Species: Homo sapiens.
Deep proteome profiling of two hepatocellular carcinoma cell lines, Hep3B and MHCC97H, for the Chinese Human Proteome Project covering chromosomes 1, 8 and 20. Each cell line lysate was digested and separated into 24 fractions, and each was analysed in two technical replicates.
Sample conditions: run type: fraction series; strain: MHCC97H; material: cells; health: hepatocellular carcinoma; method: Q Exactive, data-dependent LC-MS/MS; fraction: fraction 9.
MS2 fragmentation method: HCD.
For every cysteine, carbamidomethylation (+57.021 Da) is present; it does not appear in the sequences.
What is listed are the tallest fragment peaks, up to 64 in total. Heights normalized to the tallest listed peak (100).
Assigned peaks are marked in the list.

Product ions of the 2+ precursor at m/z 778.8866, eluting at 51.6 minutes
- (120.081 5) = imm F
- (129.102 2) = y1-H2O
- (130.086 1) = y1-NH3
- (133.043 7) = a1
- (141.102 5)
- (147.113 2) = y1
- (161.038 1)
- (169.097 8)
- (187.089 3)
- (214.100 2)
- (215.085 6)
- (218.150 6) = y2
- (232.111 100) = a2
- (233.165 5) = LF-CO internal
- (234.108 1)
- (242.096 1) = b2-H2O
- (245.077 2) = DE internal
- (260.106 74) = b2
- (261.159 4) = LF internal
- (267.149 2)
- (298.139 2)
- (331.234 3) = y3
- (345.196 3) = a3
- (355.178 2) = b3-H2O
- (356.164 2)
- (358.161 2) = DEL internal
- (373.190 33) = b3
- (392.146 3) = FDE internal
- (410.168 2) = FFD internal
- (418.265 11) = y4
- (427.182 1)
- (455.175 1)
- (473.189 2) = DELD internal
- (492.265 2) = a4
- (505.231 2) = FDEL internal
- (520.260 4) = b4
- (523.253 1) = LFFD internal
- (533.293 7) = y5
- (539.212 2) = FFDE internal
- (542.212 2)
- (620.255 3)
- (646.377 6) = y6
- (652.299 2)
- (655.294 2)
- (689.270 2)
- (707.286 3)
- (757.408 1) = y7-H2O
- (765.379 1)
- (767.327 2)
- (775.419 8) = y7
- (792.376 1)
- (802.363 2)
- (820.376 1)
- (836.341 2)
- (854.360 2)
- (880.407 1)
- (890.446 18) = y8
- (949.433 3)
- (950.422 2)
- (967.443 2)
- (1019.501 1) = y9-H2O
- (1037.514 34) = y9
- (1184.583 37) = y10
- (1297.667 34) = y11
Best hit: CVLFFDELDSIAK
Confidence in the match: high
PTMs: only the fixed ones; Monoisotopic mass: 1555.7592 Da; Intensity explained: 87%; Cleavages seen: 11 of 12; Observed mass: 1555.759 Da; Order not fixed by the main ion series: C1-V2